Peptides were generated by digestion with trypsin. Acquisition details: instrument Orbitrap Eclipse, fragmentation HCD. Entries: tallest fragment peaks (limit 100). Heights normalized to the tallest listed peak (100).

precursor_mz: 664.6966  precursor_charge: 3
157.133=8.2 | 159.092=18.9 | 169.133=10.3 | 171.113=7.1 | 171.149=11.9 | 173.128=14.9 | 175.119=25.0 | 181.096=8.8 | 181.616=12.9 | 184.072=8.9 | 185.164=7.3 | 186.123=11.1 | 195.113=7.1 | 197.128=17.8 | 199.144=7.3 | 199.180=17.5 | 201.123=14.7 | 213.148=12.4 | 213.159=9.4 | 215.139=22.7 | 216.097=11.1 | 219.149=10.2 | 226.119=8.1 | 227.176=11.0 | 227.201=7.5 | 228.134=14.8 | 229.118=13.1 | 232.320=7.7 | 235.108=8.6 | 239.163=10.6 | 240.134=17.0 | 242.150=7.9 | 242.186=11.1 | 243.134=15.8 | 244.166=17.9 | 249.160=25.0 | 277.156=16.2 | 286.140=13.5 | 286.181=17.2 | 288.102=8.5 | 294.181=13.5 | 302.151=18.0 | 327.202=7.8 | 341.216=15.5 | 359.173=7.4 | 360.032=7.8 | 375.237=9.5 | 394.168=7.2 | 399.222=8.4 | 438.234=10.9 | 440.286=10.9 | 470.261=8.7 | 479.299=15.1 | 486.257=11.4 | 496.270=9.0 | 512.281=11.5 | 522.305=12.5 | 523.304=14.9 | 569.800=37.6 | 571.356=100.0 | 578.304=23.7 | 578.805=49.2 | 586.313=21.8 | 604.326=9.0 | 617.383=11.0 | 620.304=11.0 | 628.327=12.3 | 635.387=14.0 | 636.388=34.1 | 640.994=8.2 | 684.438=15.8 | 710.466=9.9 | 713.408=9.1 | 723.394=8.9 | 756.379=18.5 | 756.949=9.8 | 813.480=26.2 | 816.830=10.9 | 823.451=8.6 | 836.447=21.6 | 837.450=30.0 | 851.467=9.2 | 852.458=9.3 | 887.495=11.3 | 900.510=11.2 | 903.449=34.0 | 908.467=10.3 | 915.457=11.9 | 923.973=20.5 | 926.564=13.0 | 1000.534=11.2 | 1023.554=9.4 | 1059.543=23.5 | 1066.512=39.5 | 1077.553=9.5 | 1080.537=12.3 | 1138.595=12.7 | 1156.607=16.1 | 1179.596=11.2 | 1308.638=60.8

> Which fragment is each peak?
{"y1": 175.12, "y3": 375.24, "y5": 571.36, "y5^2": 286.18, "y6": 684.44, "y7": 813.48, "y8": 926.56, "b2": 288.10, "b5": 628.33, "b6": 756.38, "b7": 903.45, "b8": 1066.51, "b9": 1179.60, "b10": 1308.64}

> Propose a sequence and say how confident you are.
1. (ac)-MNALRQFYLEIPVVTR 99%

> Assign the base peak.
At m/z 571.356 the ion is y5, which denotes the last 5 residues (PVVTR), charge 1+.

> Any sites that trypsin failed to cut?
Cleavage did not occur after R5; the total is 1.